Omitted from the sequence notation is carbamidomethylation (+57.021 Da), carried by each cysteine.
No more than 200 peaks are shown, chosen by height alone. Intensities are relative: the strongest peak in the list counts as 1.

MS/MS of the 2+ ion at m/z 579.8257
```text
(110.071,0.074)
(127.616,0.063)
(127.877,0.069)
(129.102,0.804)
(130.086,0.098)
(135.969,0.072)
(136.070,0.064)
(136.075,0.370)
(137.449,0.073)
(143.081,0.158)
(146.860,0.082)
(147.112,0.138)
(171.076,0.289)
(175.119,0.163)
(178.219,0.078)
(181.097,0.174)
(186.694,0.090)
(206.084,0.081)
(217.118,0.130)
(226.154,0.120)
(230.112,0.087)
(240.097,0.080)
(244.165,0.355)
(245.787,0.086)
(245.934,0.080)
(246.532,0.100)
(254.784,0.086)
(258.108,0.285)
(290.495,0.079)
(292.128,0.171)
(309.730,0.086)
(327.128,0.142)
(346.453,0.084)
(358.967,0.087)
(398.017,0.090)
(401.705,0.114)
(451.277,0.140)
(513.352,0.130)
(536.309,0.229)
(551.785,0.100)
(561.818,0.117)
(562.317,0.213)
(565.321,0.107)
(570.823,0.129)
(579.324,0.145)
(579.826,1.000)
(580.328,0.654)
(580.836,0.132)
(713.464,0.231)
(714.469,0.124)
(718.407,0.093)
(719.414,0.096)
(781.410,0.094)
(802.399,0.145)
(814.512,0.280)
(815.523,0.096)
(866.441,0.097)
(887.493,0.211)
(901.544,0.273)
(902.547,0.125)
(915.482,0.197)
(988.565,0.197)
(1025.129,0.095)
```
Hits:
1. [+26.0157]-SGSSTTVRIPK - 0.60
2. another sequence or form - 0.40
Neutral mass: 1157.637 Da
Peaks accounted for: 129.102 = y1-H2O, 130.086 = y1-NH3, 143.081 = a2, 147.112 = y1, 171.076 = b2, 226.154 = y2-H2O, 230.112 = a3, 240.097 = b3-H2O, 244.165 = y2, 258.108 = b3, 327.128 = b4-H2O, 401.705 = b8++, 451.277 = y8++, 513.352 = y4, 570.823 = prec-H2O++, 579.826 = prec++, 580.328 = prec++ M+1, 713.464 = y6, 714.469 = y6 M+1, 802.399 = b8, 814.512 = y7, 815.523 = y7 M+1, 887.493 = a9, 901.544 = y8, 902.547 = y8 M+1, 915.482 = b9

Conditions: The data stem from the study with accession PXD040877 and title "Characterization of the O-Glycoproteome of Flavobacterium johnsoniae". Sample from Flavobacterium johnsoniae UW101. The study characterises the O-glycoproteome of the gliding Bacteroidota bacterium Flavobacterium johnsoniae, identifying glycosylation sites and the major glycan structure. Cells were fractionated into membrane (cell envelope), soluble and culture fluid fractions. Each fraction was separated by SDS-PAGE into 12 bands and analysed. Experimental condition: strain: UW101; extract: SDS-PAGE gel bands, trypsin digest. Proteins were digested with trypsin. MS used: Orbitrap Fusion Lumos.